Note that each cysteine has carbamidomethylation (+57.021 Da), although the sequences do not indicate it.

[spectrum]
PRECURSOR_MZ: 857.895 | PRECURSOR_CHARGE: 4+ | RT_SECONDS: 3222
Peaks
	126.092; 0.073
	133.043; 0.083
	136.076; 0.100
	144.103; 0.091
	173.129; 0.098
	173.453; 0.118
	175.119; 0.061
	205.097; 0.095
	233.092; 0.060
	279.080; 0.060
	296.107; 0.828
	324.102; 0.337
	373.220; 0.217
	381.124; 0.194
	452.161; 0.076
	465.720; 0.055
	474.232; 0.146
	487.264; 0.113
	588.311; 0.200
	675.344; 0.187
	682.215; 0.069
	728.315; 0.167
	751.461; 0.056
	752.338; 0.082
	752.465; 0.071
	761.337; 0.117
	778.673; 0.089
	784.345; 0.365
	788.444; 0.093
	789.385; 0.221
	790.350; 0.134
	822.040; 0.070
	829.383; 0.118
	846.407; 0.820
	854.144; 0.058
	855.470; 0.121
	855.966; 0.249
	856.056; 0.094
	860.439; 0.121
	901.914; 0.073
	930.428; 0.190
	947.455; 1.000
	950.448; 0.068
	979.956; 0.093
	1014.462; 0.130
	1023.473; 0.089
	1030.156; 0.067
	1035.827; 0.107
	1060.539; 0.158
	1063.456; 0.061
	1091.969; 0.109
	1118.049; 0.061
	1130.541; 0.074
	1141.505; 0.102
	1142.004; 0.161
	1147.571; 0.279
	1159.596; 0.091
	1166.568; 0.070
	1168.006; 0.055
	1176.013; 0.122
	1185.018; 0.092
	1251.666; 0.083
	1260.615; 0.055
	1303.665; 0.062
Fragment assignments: y_1 (175.119), y_3 (373.220), y_4 (487.264), y_5 (588.311), y_6 (675.344), y_7 (789.385), y_8 (846.407), y_9 (947.455), y_9 2+ (474.232), y_10 (1060.539), y_11 (1147.571), y_13 (1303.665), y_21 2+ (1118.049), y_24 2+ (1260.615), y_30 3+ (1035.827), b_2 (324.102), b_3 (381.124), b_4 (452.161), b_6 (682.215), b_19 2+ (1063.456), b_20 2+ (1091.969), b_20 3+ (728.315), b_21 2+ (1141.505), b_21 3+ (761.337), b_22 2+ (1185.018), b_22 3+ (790.350), y_8-NH3 (829.383), y_9-NH3 (930.428), y_9-NH3 2+ (465.720), y_11-NH3 (1130.541), b_22-H2O 2+ (1176.013), a_1 (133.043), a_2 (296.107), immonium Y (136.076), b_21 2+ M+1 (1142.004)
Rank 1: CYGADDVQEGVAIMHHENVGVSITGNSTNPTR - firm, 99%
Modified residues: only the fixed ones | Cleavages seen: 18 of 31 | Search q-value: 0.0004 | Observed mass: 3427.551 Da | Order not fixed by the main ion series: C1-Y2, V7-Q8, E9-V11, A12-V19, P30-T31

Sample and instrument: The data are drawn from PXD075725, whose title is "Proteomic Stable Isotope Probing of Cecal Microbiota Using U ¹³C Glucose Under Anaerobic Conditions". Sample details: organism: mouse cecal microbiota; treatment: 100% U-13C glucose labelling; medium: deoxygenated M9 medium with 0.3 g/L sodium thioglycolate; setting: anaerobic incubation. The protein sample was treated with trypsin for digestion. The instrument in this experiment was Orbitrap Fusion Lumos; ions were fragmented by HCD.